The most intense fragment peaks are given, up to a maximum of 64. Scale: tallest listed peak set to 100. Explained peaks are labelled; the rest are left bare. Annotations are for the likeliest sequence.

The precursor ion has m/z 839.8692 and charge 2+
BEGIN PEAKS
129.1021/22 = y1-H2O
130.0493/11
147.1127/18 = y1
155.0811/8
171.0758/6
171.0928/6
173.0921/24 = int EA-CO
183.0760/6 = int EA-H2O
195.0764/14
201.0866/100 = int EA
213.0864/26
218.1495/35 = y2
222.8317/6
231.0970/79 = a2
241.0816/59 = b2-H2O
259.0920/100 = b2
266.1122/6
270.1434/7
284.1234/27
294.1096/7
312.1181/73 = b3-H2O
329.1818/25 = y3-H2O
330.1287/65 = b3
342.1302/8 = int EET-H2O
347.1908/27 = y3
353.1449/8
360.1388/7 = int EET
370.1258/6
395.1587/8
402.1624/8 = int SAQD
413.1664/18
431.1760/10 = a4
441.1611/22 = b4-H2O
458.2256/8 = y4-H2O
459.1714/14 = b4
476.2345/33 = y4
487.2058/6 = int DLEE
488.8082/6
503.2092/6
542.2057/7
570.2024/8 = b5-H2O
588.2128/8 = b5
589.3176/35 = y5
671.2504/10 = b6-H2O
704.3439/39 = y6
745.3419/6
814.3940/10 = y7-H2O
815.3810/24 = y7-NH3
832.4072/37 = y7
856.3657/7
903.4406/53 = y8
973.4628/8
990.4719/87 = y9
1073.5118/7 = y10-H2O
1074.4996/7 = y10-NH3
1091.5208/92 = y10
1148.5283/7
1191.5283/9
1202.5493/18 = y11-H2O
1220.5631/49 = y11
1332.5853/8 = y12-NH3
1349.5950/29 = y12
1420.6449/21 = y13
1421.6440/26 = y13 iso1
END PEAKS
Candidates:
- EEAEETSAQDLEEAK	almost certain, 99%
Mods: none | Elemental formula: C67H107N17O33 | Calculated mass: 1677.7217 Da | Explained intensity: 86% | Bonds covered: 13 of 14 | Source protein: WW domain-containing protein (AXG93_3105s1270, A0A176WJK8) | Neutral mass: 1677.724 Da

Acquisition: Sampled organism(s): Marchantia polymorpha. Digested with trypsin. The instrument was Orbitrap Exploris 480, and the fragmentation method was HCD.